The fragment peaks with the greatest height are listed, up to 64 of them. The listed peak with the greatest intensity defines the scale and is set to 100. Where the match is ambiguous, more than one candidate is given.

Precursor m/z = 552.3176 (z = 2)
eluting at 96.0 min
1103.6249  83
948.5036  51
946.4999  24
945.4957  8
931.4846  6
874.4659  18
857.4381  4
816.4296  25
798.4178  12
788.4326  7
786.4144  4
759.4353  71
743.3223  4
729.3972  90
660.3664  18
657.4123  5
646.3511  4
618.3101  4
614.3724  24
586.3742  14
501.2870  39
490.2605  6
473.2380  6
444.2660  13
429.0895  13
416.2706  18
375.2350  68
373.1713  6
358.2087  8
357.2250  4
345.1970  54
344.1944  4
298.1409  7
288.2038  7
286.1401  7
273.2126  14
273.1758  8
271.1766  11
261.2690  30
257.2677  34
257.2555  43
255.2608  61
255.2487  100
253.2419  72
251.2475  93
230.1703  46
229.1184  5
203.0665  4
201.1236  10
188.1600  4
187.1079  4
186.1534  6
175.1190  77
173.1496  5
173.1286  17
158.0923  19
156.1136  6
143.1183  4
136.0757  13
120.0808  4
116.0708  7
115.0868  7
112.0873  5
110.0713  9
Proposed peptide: (+229.16)-DVGLDSLR
Conf.: confident, 99%
Lower-ranked matches: none in contention
Modified residues: a TMT 6/10/11-plex tag on the N-terminus
Elemental formula: C44[13C]4H83N12[15N]O16
Theoretical neutral mass: 1102.6185 Da
Bond coverage: 7 of 7
Organism: Cyprinodon variegatus
Precursor neutral mass: 1102.621 Da
Identified fragments:
1103.6249  83 (prec)
948.5036  51 (?)
946.4999  24 (?)
945.4957  8 (?)
931.4846  6 (?)
874.4659  18 (?)
857.4381  4 (?)
816.4296  25 (b6)
798.4178  12 (b6-H2O)
788.4326  7 (a6)
786.4144  4 (?)
759.4353  71 (y7)
743.3223  4 (?)
729.3972  90 (b5)
660.3664  18 (y6)
657.4123  5 (?)
646.3511  4 (?)
618.3101  4 (?)
614.3724  24 (b4)
586.3742  14 (a4)
501.2870  39 (b3)
490.2605  6 (y4)
473.2380  6 (y4-NH3)
444.2660  13 (b2)
429.0895  13 (?)
416.2706  18 (a2)
375.2350  68 (y3)
373.1713  6 (internal GLDS)
358.2087  8 (y3-NH3)
357.2250  4 (y3-H2O)
345.1970  54 (b1)
344.1944  4 (?)
298.1409  7 (?)
288.2038  7 (y2)
286.1401  7 (internal GLD)
273.2126  14 (?)
273.1758  8 (?)
271.1766  11 (y2-NH3)
261.2690  30 (?)
257.2677  34 (?)
257.2555  43 (?)
255.2608  61 (?)
255.2487  100 (?)
253.2419  72 (?)
251.2475  93 (?)
230.1703  46 (cleaved tag)
229.1184  5 (?)
203.0665  4 (?)
201.1236  10 (?)
188.1600  4 (?)
187.1079  4 (?)
186.1534  6 (?)
175.1190  77 (y1)
173.1496  5 (?)
173.1286  17 (?)
158.0923  19 (y1-NH3)
156.1136  6 (?)
143.1183  4 (?)
136.0757  13 (?)
120.0808  4 (?)
116.0708  7 (?)
115.0868  7 (?)
112.0873  5 (immonium R-NH3)
110.0713  9 (?)

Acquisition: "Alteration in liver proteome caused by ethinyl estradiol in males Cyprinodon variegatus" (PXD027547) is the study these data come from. Material from Cyprinodon variegatus was analysed. Sample conditions: run type: fraction series; material: liver; sex: male; TMT mix: 5 ethinyl estradiol 100 ng/L pools and 5 solvent control (DMSO) pools; time: 7 days exposure. The proteins had been digested by trypsin. Instrument | LTQ Orbitrap Elite.